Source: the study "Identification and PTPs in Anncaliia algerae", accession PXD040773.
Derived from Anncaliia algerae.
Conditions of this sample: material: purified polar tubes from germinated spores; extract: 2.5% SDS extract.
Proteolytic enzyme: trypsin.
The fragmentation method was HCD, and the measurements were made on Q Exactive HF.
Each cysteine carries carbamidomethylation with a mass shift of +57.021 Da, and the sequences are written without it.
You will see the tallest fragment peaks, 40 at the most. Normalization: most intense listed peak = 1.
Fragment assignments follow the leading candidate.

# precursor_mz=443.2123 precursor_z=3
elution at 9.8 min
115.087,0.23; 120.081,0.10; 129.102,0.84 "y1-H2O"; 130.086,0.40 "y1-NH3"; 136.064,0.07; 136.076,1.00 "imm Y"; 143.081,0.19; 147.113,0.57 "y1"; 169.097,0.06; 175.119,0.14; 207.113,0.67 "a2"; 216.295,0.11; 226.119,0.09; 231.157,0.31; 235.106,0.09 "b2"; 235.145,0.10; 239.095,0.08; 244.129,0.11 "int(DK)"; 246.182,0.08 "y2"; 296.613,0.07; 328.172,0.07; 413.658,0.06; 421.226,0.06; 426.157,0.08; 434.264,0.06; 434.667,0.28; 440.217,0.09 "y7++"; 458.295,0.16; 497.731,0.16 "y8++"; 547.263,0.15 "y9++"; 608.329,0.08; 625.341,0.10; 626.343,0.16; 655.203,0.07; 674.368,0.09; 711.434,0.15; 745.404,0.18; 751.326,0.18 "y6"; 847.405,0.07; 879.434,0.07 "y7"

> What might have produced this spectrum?
AYVDKCDETVK, probability 0.99

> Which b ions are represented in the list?
b2.

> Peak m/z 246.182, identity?
At m/z 246.182 the ion is y2, which denotes the last 2 residues (VK), charge 1+.